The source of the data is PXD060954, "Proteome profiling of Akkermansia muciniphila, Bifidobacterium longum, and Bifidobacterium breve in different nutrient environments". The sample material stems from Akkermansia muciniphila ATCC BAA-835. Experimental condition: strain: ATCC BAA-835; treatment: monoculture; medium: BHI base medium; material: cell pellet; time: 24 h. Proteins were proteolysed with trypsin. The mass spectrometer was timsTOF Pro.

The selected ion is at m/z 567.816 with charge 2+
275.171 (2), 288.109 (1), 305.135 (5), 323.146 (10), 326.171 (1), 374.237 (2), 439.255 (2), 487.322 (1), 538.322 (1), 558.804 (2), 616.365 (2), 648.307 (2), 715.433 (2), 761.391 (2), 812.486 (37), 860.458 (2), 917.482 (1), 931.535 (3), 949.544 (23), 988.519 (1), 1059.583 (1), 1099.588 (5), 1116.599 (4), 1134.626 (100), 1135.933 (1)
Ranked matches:
* GQHPVEIVGAK (0.99)
Modifications: none | Formula: C50H83N15O15 | Monoisotopic mass: 1133.6193 Da | Share of listed intensity explained: 94% | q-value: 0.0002 | Organism: Akkermansia muciniphila | Measured neutral mass: 1133.617 Da
Matched peaks:
ion	m/z
y3	275.171
b3-H2O	305.135
b3	323.146
int(PVE)	326.171
y4	374.237
int(PVEI)	439.255
y5	487.322
int(PVEIV)	538.322
p-H2O^2	558.804
y6	616.365
b6	648.307
y7	715.433
b7	761.391
y8	812.486
b8	860.458
b9	917.482
y9-H2O	931.535
y9	949.544
b10	988.519
y10-H2O	1059.583
p	1134.626